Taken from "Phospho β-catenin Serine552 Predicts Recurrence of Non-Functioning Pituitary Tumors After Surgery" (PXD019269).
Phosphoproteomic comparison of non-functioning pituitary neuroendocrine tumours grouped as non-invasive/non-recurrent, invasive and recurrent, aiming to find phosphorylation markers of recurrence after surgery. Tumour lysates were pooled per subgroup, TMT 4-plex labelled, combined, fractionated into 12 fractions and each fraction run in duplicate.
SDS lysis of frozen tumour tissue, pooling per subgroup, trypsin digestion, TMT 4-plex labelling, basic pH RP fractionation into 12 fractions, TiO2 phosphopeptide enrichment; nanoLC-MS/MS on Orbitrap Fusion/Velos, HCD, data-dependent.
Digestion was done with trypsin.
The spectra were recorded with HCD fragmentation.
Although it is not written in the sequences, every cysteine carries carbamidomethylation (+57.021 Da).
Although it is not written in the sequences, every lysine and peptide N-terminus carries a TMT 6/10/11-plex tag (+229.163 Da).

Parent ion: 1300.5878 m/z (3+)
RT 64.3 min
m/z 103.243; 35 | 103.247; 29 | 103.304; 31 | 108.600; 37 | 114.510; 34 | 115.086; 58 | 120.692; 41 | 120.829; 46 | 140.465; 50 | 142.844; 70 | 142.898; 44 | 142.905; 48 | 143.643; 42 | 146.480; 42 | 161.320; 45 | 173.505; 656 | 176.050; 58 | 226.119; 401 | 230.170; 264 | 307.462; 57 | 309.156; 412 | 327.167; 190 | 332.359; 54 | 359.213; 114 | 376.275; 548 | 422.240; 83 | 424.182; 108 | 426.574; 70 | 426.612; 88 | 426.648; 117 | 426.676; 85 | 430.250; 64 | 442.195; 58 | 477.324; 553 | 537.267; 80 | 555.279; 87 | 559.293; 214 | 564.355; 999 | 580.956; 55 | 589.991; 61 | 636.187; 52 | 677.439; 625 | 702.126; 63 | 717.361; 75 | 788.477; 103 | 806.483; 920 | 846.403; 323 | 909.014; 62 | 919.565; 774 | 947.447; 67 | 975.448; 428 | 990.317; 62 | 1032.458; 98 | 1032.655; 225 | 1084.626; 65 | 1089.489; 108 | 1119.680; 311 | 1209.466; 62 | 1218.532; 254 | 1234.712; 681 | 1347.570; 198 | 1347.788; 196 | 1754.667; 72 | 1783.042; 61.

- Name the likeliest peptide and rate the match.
  EAEGTEEGGEEEDDEEM(ox)DPQTIDSLIELSTK 0.99

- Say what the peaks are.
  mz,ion
376.275,y1 +K
477.324,y2 +T
564.355,y3 +S
677.439,y4 +L
806.483,y5 +E
919.565,y6 +I
1032.655,y7 +L
1119.680,y8 +S
1234.712,y9 +D
1347.788,y10 +I
359.213,b1 +E
430.250,b2 +A
559.293,b3 +E
717.361,b5 +GT
846.403,b6 +E
975.448,b7 +E
1032.458,b8 +G
1089.489,b9 +G
1218.532,b10 +E
1347.570,b11 +E
788.477,y5-H2O
947.447,a7
226.119,int PQ
309.156,int PQT-H2O
327.167,int PQT
442.195,int DPQT
555.279,int PQTID
230.170,intact tag

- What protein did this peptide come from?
  Neurosecretory protein VGF (VGF, O15240), residues 431 to 461.

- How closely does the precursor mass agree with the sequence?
  Theory gives m/z 1300.5928; the error is then -3.9 ppm.